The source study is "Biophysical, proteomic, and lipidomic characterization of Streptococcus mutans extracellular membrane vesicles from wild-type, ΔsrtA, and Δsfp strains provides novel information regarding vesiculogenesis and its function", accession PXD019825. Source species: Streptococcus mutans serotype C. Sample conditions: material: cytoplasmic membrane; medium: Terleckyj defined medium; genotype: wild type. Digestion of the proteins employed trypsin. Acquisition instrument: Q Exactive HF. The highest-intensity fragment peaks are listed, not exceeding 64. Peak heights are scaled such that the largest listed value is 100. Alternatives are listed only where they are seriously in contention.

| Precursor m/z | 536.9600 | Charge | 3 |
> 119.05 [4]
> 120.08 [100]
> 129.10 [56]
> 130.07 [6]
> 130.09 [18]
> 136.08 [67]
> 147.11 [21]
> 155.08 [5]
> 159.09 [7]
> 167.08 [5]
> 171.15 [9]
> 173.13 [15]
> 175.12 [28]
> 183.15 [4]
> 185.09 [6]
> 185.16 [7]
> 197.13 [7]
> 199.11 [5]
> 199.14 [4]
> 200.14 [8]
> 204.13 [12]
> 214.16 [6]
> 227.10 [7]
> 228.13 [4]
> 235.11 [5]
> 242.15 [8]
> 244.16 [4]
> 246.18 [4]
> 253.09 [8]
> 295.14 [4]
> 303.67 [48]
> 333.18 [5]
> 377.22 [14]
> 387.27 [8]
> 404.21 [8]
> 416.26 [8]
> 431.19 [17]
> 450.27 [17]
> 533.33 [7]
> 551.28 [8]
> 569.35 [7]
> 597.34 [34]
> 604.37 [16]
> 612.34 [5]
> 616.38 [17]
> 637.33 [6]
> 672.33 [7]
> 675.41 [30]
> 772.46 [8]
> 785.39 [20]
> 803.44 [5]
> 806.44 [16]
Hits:
- QLPSYTLMAATSVVK (prob. 0.99)
Molecular formula: C72H121N17O22S; Monoisotopic mass: 1607.8593 Da; Matched intensity: 36%; Bonds covered: 8 of 14; Protein match: Bifunctional ligase/repressor BirA (birA, A0AAX1K3C0); Stretches of unproven order: Q1-L2, P3-L7, T11-S12
Identified fragments:
129.10 y1-H2O
130.09 y1-NH3
136.08 Imm-Y
147.11 y1
173.13 y3++
214.16 a2
242.15 b2
246.18 y2
533.33 y5
604.37 y6
672.33 b6-H2O
675.41 y7
803.44 b7
806.44 y8